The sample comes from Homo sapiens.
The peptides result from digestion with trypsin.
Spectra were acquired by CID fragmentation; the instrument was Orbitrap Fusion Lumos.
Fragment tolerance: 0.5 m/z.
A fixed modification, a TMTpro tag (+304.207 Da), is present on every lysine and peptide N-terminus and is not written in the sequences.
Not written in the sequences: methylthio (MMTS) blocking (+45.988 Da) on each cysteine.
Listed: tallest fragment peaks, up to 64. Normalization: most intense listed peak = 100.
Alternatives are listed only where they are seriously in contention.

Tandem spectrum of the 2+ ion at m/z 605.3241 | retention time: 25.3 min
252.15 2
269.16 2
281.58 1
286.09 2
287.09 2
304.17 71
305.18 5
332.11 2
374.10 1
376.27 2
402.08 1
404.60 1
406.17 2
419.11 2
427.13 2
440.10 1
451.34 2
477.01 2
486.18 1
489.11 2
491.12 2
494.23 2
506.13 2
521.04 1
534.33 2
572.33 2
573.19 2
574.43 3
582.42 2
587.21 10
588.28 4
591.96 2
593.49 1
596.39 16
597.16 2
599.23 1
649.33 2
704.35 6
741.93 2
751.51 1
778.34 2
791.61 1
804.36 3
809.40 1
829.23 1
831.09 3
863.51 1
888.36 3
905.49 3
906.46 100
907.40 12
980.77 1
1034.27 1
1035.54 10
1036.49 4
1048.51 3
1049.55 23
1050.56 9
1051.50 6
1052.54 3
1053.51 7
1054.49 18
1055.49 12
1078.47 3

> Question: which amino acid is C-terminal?
Arginine, i.e. R.

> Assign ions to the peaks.
304.17: y2 +ER, 419.11: y3 +D, 804.36: y7, 704.35: b4, 906.46: b6 +SD, 1035.54: b7 +E, 286.09: y2-H2O, 888.36: b6-H2O, 587.21: y5-H2O or b3-H2O, 596.39: prec-H2O²⁺, 907.40: b6 iso1, 1036.49: b7 iso1

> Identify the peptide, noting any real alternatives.
1) TAQVSDER	0.98

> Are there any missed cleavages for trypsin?
It has none.